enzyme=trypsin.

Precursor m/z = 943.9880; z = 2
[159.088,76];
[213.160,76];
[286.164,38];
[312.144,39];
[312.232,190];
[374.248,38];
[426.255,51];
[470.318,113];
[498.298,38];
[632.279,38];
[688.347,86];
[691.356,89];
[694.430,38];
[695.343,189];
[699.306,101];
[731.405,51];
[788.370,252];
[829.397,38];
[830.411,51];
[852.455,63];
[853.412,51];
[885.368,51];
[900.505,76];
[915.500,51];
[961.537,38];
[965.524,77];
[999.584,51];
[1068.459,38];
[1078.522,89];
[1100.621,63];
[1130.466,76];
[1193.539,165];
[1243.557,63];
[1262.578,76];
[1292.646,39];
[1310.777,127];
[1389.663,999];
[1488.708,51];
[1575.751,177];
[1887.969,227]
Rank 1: VLVWPVDYSHWMNIK - 99%
Elemental formula: C91H131N21O21S; Precursor error: +3.5 ppm; Intensity explained: 62%; Cleavages seen: 8 of 14; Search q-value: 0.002; Observed mass: 1885.961 Da; Residues whose order the peaks leave open: V1-L2, Y8-H10, W11-M12, N13-K15
Identified fragments: b2 213.160 | b3 312.232 | y3 374.248 | a4 470.318 | b4 498.298 | y5 691.356 | b6 694.430 | y11^2 695.343 | PVDYSH internal 699.306 | y12^2 788.370 | y13-17^2 829.397 | y8 1078.522 | y9 1193.539 | y10 1292.646 | y11 1389.663 | y12 1575.751